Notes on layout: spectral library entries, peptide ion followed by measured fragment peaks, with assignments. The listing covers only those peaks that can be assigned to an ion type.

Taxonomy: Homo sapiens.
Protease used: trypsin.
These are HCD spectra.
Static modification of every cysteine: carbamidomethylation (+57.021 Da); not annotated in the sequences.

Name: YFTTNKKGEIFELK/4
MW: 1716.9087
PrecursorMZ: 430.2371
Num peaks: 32
102.06 3 E immonium
120.08 86 F immonium
129.10 28 y1-H2O
130.09 17 y1-NH3
136.08 100 Y immonium
147.11 21 y1
175.11 3 int TT-CO
203.10 2 int TT
221.13 10 int FT-CO
231.11 2 int FT-H2O
242.19 3 y2-H2O
249.12 7 int FT
260.20 17 y2
268.66 1 y4^2+
277.12 5 int FE
283.15 24 a2
311.14 5 b2
371.23 12 y3-H2O
389.24 5 y3
390.20 1 int EIF
469.93 4 y12^3+
470.27 4 y12^3+ isotope
518.95 3 y13^3+
536.31 12 y4
603.35 3 y10^2+
645.36 3 y11-NH3^2+
649.39 3 y5
653.88 9 y11^2+
695.89 1 y12-NH3^2+
704.40 10 y12^2+
835.46 7 y7
963.55 4 y8
Probability: 99%

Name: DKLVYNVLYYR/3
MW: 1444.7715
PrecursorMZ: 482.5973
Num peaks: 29
112.09 4 R-NH3 immonium
136.08 76 Y immonium
158.09 9 y1-NH3
175.12 37 y1
185.16 3 int LV-CO
213.16 3 int LV
226.12 4 b2-H2O
244.13 5 b2
263.14 3 int VY
278.11 10 int YN
321.16 12 y2-NH3
338.18 25 y2
339.20 8 b3-H2O
357.21 10 b3
367.19 3 b6^2+
377.18 2 int VYN
428.29 4 a4
456.28 27 b4
484.22 9 y3-NH3
501.24 100 y3
597.30 4 y4-NH3
614.33 77 y4
619.34 11 b5
713.39 12 y5
716.36 17 b6-NH3
733.38 11 b6
815.42 3 b7-NH3
827.43 3 y6
832.45 9 b7
Probability: 99%